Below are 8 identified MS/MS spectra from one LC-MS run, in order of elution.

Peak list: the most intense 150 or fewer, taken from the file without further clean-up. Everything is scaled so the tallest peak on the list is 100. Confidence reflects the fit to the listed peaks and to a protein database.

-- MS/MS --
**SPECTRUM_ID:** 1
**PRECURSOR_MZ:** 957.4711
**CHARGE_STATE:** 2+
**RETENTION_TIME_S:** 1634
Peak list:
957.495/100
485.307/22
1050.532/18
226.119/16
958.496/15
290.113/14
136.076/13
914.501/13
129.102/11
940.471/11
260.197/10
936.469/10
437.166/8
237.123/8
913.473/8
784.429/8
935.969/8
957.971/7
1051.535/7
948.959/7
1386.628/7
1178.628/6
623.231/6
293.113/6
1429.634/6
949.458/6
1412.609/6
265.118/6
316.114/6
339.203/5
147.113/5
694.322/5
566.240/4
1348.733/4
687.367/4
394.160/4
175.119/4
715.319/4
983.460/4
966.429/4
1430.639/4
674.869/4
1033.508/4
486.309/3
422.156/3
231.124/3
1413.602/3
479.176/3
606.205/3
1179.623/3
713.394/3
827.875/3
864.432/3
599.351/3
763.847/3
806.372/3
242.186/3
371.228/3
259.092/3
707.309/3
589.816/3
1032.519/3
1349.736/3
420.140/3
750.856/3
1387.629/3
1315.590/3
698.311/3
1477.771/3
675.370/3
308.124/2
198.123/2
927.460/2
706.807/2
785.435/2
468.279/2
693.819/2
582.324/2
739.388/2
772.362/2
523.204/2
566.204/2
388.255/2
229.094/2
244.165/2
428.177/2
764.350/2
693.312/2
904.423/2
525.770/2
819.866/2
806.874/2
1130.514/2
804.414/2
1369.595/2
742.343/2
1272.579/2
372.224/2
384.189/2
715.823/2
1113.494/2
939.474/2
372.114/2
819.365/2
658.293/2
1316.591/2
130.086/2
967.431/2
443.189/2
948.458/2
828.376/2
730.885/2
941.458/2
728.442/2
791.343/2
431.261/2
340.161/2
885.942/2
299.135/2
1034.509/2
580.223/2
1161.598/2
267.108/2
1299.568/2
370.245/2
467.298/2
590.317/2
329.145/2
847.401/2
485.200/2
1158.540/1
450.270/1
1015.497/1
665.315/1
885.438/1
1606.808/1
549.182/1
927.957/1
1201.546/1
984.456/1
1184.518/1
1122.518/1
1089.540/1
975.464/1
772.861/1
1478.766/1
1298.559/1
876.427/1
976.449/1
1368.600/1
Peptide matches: {"[Carbamyl]-TYEEGLKHEANNPQLK": "very strong"}
Mods: carbamylation on the N-terminus
Theoretical neutral mass: 1912.9279 Da
Share of listed intensity explained: 54%
Bond coverage: 15 of 15
Source protein: Stress-induced-phosphoprotein 1 (STIP1, P31948)
Observed mass: 1912.928 Da
Peak labels:
129.102 → y1-H2O
130.086 → y1-NH3
136.076 → immonium Y
147.113 → y1
198.123 → int. PQ-CO
226.119 → int. PQ
229.094 → int. NN
242.186 → y2-H2O
259.092 → int. EE
260.197 → y2
265.118 → int. YE-CO
267.108 → int. HE
290.113 → b2-H2O
293.113 → int. YE
308.124 → b2
316.114 → int. EEG
339.203 → int. PQL
340.161 → int. NPQ
370.245 → y3-H2O
371.228 → y3-NH3
388.255 → y3
422.156 → int. YEE
437.166 → b3
467.298 → y4-H2O
468.279 → y4-NH3
479.176 → int. YEEG
485.307 → y4
486.309 → y4 13C
525.770 → y9^2
566.204 → b4
582.324 → y5-NH3
589.816 → y10^2
590.317 → y10^2 13C
599.351 → y5
623.231 → b5
658.293 → b11^2
674.869 → y12^2
675.370 → y12^2 13C
706.807 → b12-NH3^2
707.309 → b12-NH3^2 13C
713.394 → y6
715.319 → b12^2
715.823 → b12^2 13C
730.885 → y13-NH3^2
739.388 → y13^2
763.847 → b13^2
764.350 → b13^2 13C
784.429 → y7
785.435 → y7 13C
819.365 → b14-NH3^2
819.866 → b14-NH3^2 13C
827.875 → b14^2
828.376 → b14^2 13C
885.438 → y15^2
885.942 → y15^2 13C
913.473 → y8
948.458 → precursor-H2O^2
948.959 → precursor-NH3^2
949.458 → precursor-NH3^2 13C
983.460 → b8-H2O
984.456 → b8-H2O 13C
1032.519 → y9-H2O
1033.508 → y9-NH3
1034.509 → y9-NH3 13C
1050.532 → y9
1051.535 → y9 13C
1113.494 → b9-NH3
1130.514 → b9
1161.598 → y10-NH3
1178.628 → y10
1179.623 → y10 13C
1184.518 → b10-NH3
1201.546 → b10
1298.559 → b11-NH3
1299.568 → b11-NH3 13C
1315.590 → b11
1316.591 → b11 13C
1348.733 → y12
1349.736 → y12 13C
1412.609 → b12-NH3
1413.602 → b12-NH3 13C
1429.634 → b12
1430.639 → b12 13C
1477.771 → y13
1478.766 → y13 13C
1606.808 → y14

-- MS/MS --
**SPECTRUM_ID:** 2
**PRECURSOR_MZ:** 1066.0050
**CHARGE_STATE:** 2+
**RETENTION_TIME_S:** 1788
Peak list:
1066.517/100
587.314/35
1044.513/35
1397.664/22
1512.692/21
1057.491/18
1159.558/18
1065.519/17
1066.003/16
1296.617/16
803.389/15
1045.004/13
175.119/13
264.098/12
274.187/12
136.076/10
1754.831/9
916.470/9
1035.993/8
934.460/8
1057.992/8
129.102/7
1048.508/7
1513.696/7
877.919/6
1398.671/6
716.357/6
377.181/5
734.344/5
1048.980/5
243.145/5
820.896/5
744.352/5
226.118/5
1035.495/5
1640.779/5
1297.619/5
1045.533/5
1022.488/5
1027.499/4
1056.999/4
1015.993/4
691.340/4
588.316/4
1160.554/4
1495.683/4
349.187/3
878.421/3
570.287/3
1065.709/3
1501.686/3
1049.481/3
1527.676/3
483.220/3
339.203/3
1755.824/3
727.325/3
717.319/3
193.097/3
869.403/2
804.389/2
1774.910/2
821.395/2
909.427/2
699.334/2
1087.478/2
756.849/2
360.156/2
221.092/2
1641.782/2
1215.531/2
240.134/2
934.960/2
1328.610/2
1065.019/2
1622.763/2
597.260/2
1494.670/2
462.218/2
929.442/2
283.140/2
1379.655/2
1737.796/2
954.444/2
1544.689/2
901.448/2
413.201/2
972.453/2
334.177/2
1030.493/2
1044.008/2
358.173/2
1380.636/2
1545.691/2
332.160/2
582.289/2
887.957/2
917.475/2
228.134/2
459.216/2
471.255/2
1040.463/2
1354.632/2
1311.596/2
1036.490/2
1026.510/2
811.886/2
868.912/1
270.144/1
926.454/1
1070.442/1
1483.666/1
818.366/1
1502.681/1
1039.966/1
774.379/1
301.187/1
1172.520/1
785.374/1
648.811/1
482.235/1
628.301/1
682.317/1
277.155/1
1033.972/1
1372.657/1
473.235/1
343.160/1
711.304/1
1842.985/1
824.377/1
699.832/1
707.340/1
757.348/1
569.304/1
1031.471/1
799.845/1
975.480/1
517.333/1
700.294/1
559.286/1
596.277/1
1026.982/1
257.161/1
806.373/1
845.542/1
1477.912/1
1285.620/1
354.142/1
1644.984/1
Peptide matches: {"[Carbamyl]-GYLNKDTHDQLSEPSEVR": "very strong"}
Mods: carbamylation on the N-terminus
Theoretical neutral mass: 2129.9978 Da
Share of listed intensity explained: 56%
Bond coverage: 15 of 17
Source protein: Plectin (PLEC, Q15149)
Observed mass: 2129.995 Da
Peak labels:
136.076 → immonium Y
175.119 → y1
228.134 → int. LN
243.145 → int. NK
257.161 → y2-NH3
264.098 → b2
274.187 → y2
277.155 → int. YL
349.187 → a3
354.142 → int. DTH
358.173 → int. NKD
377.181 → b3
413.201 → int. PSEV
459.216 → int. NKDT
471.255 → int. LNKD
473.235 → y4-NH3
482.235 → int. KDTH
569.304 → y5-H2O
570.287 → y5-NH3
587.314 → y5
588.316 → y5 13C
648.811 → y11^2
699.334 → y12^2
699.832 → y12^2 13C
716.357 → y6
717.319 → b6-NH3
734.344 → b6
756.849 → y13^2
757.348 → y13^2 13C
785.374 → y7-H2O
803.389 → y7
804.389 → y7 13C
811.886 → y14-H2O^2
818.366 → b7-NH3
820.896 → y14^2
821.395 → y14^2 13C
868.912 → y15-H2O^2
869.403 → y15-NH3^2
877.919 → y15^2
878.421 → y15^2 13C
916.470 → y8
917.475 → y8 13C
934.460 → y16^2
934.960 → y16^2 13C
954.444 → b8-H2O
972.453 → b8
1015.993 → y17^2
1027.499 → y9-NH3
1056.999 → precursor-H2O^2
1057.491 → precursor-NH3^2
1057.992 → precursor-NH3^2 13C
1066.003 → precursor^2
1087.478 → b9
1159.558 → y10
1160.554 → y10 13C
1215.531 → b10
1296.617 → y11
1297.619 → y11 13C
1311.596 → b11-NH3
1328.610 → b11
1379.655 → y12-H2O
1380.636 → y12-NH3
1397.664 → y12
1398.671 → y12 13C
1494.670 → y13-H2O
1512.692 → y13
1513.696 → y13 13C
1527.676 → b13-NH3
1544.689 → b13
1545.691 → b13 13C
1622.763 → y14-H2O
1640.779 → y14
1641.782 → y14 13C
1737.796 → y15-NH3
1754.831 → y15
1755.824 → y15 13C

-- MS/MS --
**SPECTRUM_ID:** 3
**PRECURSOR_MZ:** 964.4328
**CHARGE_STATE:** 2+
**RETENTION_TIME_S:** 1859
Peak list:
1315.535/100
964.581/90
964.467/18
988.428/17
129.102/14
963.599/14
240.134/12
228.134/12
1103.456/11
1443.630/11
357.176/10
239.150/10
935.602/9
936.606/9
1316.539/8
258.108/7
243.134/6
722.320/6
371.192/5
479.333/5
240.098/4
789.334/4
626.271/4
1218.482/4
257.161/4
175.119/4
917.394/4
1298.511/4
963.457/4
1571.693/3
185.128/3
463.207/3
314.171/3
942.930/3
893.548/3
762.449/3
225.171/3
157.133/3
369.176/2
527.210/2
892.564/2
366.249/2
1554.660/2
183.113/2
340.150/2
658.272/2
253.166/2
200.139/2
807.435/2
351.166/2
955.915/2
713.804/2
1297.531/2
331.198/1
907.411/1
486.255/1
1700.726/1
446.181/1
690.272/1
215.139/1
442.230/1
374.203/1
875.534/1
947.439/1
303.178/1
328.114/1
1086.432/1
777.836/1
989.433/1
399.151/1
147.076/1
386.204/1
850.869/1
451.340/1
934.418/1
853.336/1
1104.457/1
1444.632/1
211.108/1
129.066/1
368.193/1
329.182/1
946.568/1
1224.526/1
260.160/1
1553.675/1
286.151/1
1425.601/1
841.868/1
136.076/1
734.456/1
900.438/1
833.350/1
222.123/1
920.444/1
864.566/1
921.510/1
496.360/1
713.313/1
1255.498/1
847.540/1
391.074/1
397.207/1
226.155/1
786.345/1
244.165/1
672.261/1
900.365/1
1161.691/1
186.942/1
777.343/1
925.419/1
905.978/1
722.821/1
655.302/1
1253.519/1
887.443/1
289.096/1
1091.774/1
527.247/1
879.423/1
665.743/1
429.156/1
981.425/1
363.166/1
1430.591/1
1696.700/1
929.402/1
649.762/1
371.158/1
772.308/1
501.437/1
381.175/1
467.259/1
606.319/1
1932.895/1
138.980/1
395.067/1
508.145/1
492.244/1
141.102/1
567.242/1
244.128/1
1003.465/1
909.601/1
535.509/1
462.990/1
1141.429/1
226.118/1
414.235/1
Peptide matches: {"[Carbamyl]-ALEQKPDDAQYYC[Carbamidomethyl]QR": "very strong"}
Mods: carbamylation on the N-terminus and carbamidomethylation on C13
Theoretical neutral mass: 1926.8530 Da
Share of listed intensity explained: 51%
Bond coverage: 14 of 14
Source protein: Protein SGT1 homolog (SUGT1, Q9Y2Z0)
Observed mass: 1926.851 Da
Peak labels:
136.076 → immonium Y
175.119 → y1
200.139 → a2
215.139 → int. LE-CO
226.155 → int. KP
228.134 → b2
240.098 → int. EQ-H2O
243.134 → int. LE
257.161 → int. QK
258.108 → int. EQ
286.151 → y2-NH3
289.096 → int. C[Carbamidomethyl]Q
303.178 → y2
328.114 → int. PDD
329.182 → a3
357.176 → b3
363.166 → int. AQY
368.193 → int. EQK-H2O
371.192 → int. LEQ
386.204 → int. EQK
399.151 → int. PDDA
446.181 → y3-NH3
463.207 → y3
527.210 → int. PDDAQ
626.271 → y4
649.762 → y10-NH3^2
658.272 → y10^2
690.272 → int. PDDAQY
713.313 → y11-H2O^2
713.804 → y11-NH3^2
722.320 → y11^2
722.821 → y11^2 13C
772.308 → y5-NH3
777.343 → y12-H2O^2
777.836 → y12-NH3^2
786.345 → y12^2
789.334 → y5
841.868 → y13-H2O^2
850.869 → y13^2
900.365 → y6-NH3
907.411 → y14^2
917.394 → y6
955.915 → precursor-NH3^2
988.428 → y7
989.433 → y7 13C
1086.432 → y8-NH3
1103.456 → y8
1104.457 → y8 13C
1218.482 → y9
1297.531 → y10-H2O
1298.511 → y10-NH3
1315.535 → y10
1316.539 → y10 13C
1443.630 → y11
1444.632 → y11 13C
1553.675 → y12-H2O
1554.660 → y12-NH3
1571.693 → y12
1700.726 → y13

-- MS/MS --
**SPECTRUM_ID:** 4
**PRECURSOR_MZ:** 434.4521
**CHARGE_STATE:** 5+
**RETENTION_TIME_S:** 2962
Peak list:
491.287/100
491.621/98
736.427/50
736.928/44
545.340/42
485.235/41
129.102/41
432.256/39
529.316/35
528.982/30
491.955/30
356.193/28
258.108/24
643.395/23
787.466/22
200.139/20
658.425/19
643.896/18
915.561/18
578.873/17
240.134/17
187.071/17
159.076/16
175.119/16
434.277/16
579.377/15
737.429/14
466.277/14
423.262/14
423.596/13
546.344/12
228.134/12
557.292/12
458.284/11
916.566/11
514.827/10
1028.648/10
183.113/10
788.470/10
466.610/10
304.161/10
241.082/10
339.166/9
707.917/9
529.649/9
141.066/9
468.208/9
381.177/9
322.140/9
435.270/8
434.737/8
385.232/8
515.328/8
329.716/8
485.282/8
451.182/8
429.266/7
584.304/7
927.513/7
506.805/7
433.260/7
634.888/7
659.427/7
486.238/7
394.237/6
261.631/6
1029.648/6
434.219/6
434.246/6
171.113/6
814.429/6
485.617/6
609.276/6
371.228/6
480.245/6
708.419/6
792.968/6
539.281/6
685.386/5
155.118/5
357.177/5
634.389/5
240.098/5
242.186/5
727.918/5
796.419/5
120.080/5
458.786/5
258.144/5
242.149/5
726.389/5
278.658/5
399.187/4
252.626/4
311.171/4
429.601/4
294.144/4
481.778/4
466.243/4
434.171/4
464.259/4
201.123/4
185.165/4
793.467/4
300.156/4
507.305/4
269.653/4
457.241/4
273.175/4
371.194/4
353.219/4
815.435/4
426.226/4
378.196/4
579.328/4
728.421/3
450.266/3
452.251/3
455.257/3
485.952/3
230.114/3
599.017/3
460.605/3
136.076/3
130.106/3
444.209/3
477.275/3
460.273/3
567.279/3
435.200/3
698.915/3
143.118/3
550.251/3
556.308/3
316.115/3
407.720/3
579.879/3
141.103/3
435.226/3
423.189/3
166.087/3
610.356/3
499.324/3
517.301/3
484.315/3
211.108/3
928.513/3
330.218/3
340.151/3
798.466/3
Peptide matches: {"NLQEVLGEEKLKEILKER": "very strong"}
Mods: none
Theoretical neutral mass: 2167.2212 Da
Share of listed intensity explained: 72%
Bond coverage: 16 of 17
Source protein: Tyrosine--tRNA ligase, cytoplasmic (YARS1, P54577)
Observed mass: 2167.224 Da
Peak labels:
143.118 → int. LG-CO
159.076 → int. GE-CO
171.113 → int. LG
175.119 → y1
187.071 → int. GE
200.139 → a2
211.108 → b2-NH3
228.134 → b2
230.114 → int. QE-CO
240.098 → int. QE-H2O
240.134 → int. EK-H2O
242.149 → int. LQ
242.186 → int. KL
258.108 → int. QE
258.144 → int. EK
273.175 → y4^2
300.156 → int. LGE
304.161 → y2
316.115 → int. GEE
329.716 → y5^2
330.218 → y5^2 13C
339.166 → b3-NH3
353.219 → int. EKL-H2O
356.193 → b3
357.177 → int. QEV
371.194 → int. LQE
371.228 → int. EKL
385.232 → y6-H2O^2
394.237 → y6^2
429.266 → y10^3
429.601 → y10^3 13C
432.256 → y3
433.260 → y3 13C
444.209 → int. GEEK
457.241 → a4
458.284 → y7^2
458.786 → y7^2 13C
468.208 → b4-NH3
484.315 → int. LKEI
485.235 → b4
491.287 → y12^3
491.621 → y12^3 13C
491.955 → y12^3 13C2
499.324 → int. EKLK
514.827 → y8^2
515.328 → y8^2 13C
528.982 → y13^3
529.316 → y13^3 13C
529.649 → y13^3 13C2
545.340 → y4
546.344 → y4 13C
556.308 → a5
567.279 → b5-NH3
578.873 → y9^2
579.377 → y9^2 13C
579.879 → y9^2 13C2
584.304 → b5
634.389 → y10-H2O^2
634.888 → y10-NH3^2
643.395 → y10^2
643.896 → y10^2 13C
658.425 → y5
659.427 → y5 13C
698.915 → y11-H2O^2
707.917 → y11^2
708.419 → y11^2 13C
727.918 → y12-NH3^2
728.421 → y12-NH3^2 13C
736.427 → y12^2
736.928 → y12^2 13C
737.429 → y12^2 13C2
787.466 → y6
788.470 → y6 13C
792.968 → y13^2
793.467 → y13^2 13C
915.561 → y7
916.566 → y7 13C
1028.648 → y8
1029.648 → y8 13C

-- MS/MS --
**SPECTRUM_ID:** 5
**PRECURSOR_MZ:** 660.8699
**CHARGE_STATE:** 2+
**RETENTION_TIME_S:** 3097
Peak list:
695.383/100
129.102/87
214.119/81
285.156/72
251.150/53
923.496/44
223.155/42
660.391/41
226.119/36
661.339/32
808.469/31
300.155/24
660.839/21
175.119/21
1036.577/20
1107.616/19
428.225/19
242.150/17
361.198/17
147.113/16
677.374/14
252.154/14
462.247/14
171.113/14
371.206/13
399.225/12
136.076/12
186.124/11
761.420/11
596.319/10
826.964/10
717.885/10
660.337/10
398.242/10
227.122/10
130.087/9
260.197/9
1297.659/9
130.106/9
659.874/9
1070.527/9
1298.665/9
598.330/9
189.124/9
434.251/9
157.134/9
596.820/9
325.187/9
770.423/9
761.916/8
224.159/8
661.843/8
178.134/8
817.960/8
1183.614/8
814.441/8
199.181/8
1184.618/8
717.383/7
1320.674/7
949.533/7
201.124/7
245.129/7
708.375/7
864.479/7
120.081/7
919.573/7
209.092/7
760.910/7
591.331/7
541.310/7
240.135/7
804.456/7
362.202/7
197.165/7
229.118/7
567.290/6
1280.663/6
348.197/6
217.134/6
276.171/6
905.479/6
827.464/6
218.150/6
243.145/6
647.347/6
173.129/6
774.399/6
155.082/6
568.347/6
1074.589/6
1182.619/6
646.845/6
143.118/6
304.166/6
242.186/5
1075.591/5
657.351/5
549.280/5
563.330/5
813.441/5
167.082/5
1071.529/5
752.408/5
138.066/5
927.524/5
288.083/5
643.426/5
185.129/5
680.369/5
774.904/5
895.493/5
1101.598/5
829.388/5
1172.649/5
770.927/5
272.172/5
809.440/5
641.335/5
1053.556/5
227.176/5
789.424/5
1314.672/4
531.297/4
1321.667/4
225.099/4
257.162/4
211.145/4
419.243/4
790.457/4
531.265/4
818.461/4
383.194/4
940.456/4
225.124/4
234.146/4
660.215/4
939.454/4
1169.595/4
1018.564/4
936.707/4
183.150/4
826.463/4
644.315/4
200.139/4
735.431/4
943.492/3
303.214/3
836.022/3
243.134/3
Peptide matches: {"[Carbamyl]-AVAIDLPGLGHSK": "very strong"}
Mods: carbamylation on the N-terminus
Theoretical neutral mass: 1319.7197 Da
Share of listed intensity explained: 41%
Bond coverage: 11 of 12
Source protein: Putative protein-lysine deacylase ABHD14B (ABHD14B, Q96IU4)
Observed mass: 1319.725 Da
Peak labels:
129.102 → y1-H2O
130.087 → y1-NH3
130.106 → y1-H2O 13C
147.113 → y1
186.124 → a2
214.119 → b2
234.146 → y2
257.162 → a3
285.156 → b3
300.155 → int. AID
325.187 → int. PGLG
348.197 → y7^2
371.206 → y3
383.194 → int. DLPG
398.242 → b4
399.225 → int. VAID
428.225 → y4
462.247 → y9^2
541.310 → y5
549.280 → int. PGLGHS
598.330 → y6
677.374 → y7-H2O
695.383 → y7
790.457 → y8-H2O
808.469 → y8
905.479 → y9-H2O
923.496 → y9
1018.564 → y10-H2O
1036.577 → y10
1107.616 → y11

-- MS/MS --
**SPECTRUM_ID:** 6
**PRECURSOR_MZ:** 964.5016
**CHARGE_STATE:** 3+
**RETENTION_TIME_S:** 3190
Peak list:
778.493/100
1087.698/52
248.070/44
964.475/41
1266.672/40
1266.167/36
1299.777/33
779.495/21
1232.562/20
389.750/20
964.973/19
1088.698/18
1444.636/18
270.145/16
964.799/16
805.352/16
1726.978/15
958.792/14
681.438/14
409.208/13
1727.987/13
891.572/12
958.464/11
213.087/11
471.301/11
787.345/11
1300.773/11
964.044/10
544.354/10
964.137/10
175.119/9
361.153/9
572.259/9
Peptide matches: {"SC[Carbamidomethyl]LPPTC[Carbamidomethyl]FTTPSTAAPDPVLPPLPAKR": "strong"}
Mods: carbamidomethylation on C2 and carbamidomethylation on C7
Theoretical neutral mass: 2890.4721 Da
Share of listed intensity explained: 70%
Bond coverage: 10 of 26
Source protein: Arf-GAP with Rho-GAP domain, ANK repeat and PH domain-containing protein 1 (ARAP1, Q96P48)
Observed mass: 2890.483 Da
Peak labels:
175.119 → y1
213.087 → int. PD
248.070 → b2
361.153 → b3
389.750 → y7^2
409.208 → int. PDPV
471.301 → y4
544.354 → y10^2
681.438 → y6
778.493 → y7
779.495 → y7 13C
891.572 → y8
1087.698 → y10
1088.698 → y10 13C
1266.167 → y24^2
1266.672 → y24^2 13C
1299.777 → y12
1300.773 → y12 13C
1726.978 → y17
1727.987 → y17 13C

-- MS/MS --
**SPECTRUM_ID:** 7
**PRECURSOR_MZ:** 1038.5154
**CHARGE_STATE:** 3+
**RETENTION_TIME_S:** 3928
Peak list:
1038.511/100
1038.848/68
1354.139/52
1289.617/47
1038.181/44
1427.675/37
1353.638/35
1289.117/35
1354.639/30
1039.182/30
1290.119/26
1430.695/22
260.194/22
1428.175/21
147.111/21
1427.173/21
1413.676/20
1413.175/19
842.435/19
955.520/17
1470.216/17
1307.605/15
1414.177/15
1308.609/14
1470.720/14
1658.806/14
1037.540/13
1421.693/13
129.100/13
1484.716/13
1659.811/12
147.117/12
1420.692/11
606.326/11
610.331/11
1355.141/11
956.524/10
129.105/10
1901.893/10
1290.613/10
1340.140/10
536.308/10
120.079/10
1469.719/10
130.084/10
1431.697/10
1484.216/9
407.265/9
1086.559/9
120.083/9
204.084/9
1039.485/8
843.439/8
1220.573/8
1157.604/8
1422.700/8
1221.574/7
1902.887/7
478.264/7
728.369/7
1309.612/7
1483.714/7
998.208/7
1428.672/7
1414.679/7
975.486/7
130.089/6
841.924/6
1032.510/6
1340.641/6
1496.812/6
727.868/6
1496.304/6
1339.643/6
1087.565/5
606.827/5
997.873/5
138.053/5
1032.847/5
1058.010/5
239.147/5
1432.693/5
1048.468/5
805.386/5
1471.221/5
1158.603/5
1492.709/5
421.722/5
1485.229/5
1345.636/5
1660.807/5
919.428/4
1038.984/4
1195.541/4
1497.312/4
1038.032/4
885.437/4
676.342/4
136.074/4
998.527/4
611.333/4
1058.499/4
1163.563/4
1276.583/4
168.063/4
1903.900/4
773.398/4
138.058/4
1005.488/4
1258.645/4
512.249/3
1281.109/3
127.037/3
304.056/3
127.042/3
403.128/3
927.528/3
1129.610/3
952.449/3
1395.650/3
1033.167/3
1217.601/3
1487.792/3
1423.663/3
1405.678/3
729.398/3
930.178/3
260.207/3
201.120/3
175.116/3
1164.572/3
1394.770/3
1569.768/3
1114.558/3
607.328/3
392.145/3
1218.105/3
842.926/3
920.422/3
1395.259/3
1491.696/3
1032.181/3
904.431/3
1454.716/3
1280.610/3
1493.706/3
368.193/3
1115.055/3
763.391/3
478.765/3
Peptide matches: {"VREITENLMATGDLDQDGRISFDEFIK selected as M+1": "strong"}
Mods: none
Theoretical neutral mass: 3111.5183 Da
Share of listed intensity explained: 66%
Bond coverage: 15 of 26
Source protein: Plastin-2 (LCP1, P13796)
Observed mass: 3112.524 Da (M+1 peak)
Peak labels:
120.079 → b2-NH3^2
130.084 → y1-NH3
147.111 → y1
239.147 → b2-NH3
260.194 → y2
368.193 → b3-NH3
392.145 → int. FDE
407.265 → y3
421.722 → b7^2
478.264 → b8^2
478.765 → b8^2 13C
536.308 → y4
606.326 → y10^2
606.827 → y10^2 13C
607.328 → y10^2 13C2
727.868 → y12^2
728.369 → y12^2 13C
763.391 → b14-H2O^2
841.924 → y14^2
842.435 → b7
843.439 → b7 13C
885.437 → y7
919.428 → y16-NH3^2
927.528 → a8
955.520 → b8
956.524 → b8 13C
998.527 → y8
1032.181 → precursor-H2O^3
1032.510 → precursor-NH3^3
1032.847 → precursor-NH3^3 13C
1038.181 → precursor^3
1038.511 → precursor^3 13C
1038.848 → precursor^3 13C2
1039.182 → precursor^3 13C3
1058.010 → b19^2
1086.559 → b9
1087.565 → b9 13C
1114.558 → b20^2
1115.055 → b20^2 13C
1129.610 → a10
1157.604 → b10
1158.603 → b10 13C
1258.645 → b11
1289.117 → b23^2
1289.617 → b23^2 13C
1290.119 → b23^2 13C2
1290.613 → b23^2 13C3
1353.638 → b24^2
1354.139 → b24^2 13C
1354.639 → b24^2 13C2
1355.141 → b24^2 13C3
1427.173 → b25^2
1427.675 → b25^2 13C
1428.175 → b25^2 13C2
1428.672 → b25^2 13C3
1430.695 → b13
1431.697 → b13 13C
1432.693 → b13 13C2
1454.716 → y12
1483.714 → b26^2
1484.216 → b26^2 13C
1484.716 → b26^2 13C2
1485.229 → b26^2 13C3
1569.768 → y13
1658.806 → b15
1659.811 → b15 13C
1660.807 → b15 13C2
1901.893 → b17
1902.887 → b17 13C
1903.900 → b17 13C2

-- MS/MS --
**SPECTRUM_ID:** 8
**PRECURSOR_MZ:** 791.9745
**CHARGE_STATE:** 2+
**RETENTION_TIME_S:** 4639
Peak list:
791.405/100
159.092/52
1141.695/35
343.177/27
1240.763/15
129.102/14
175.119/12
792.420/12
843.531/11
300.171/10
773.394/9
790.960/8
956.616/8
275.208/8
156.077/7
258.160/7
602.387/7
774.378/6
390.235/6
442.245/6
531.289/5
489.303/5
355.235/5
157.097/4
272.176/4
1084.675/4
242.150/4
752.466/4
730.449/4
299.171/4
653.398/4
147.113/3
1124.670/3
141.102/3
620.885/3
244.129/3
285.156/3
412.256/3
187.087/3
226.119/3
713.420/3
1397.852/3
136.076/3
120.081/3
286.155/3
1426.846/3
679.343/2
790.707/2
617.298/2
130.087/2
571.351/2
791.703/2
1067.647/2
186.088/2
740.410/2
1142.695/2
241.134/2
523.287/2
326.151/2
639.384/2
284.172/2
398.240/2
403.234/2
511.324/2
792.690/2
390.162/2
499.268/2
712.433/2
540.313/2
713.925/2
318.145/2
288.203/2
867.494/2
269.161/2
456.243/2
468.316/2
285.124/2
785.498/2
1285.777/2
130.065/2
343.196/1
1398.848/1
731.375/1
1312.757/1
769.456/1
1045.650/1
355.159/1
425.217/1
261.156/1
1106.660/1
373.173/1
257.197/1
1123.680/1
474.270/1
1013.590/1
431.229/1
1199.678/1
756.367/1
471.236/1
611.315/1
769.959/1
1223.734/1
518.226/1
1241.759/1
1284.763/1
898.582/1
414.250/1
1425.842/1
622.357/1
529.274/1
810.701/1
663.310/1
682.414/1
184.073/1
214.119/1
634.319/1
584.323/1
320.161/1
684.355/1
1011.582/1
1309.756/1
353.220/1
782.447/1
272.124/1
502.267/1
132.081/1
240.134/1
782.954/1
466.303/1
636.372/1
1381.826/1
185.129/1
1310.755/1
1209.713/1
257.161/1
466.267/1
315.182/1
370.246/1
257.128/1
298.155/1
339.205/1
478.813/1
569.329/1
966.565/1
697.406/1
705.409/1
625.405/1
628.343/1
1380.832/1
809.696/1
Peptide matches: {"[Carbamyl]-LWVGQLLQLVDKK": "very strong"}
Mods: carbamylation on the N-terminus
Theoretical neutral mass: 1581.9243 Da
Share of listed intensity explained: 48%
Bond coverage: 12 of 12
Source protein: [F-actin]-monooxygenase MICAL1 (MICAL1, Q8TDZ2)
Observed mass: 1581.934 Da
Peak labels:
129.102 → a1
130.087 → y1-NH3
147.113 → y1
157.097 → b1
159.092 → immonium W
186.088 → int. GQ
242.150 → int. QL
244.129 → int. DK
257.197 → y2-H2O
258.160 → int. WV-CO
275.208 → y2
285.156 → int. VGQ
286.155 → int. WV
299.171 → int. GQL
315.182 → a2
343.177 → b2
343.196 → int. VDK
355.235 → int. QLL
390.235 → y3
398.240 → int. VGQL
412.256 → int. GQLL
414.250 → a3
442.245 → b3
456.243 → int. QLVD
468.316 → int. LLQL
471.236 → int. WVGQ
478.813 → y8^2
489.303 → y4
499.268 → b4
571.351 → y10^2
602.387 → y5
620.885 → y11^2
705.409 → y12-NH3^2
712.433 → y6-H2O
713.420 → y6-NH3
730.449 → y6
740.410 → b6
843.531 → y7
956.616 → y8
1067.647 → y9-NH3
1084.675 → y9
1123.680 → y10-H2O
1124.670 → y10-NH3
1141.695 → y10
1142.695 → y10 13C
1223.734 → y11-NH3
1240.763 → y11
1241.759 → y11 13C
1426.846 → y12

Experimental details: Sample source (organism): Homo sapiens. The digest was prepared with trypsin. The peptide ions were fragmented by HCD.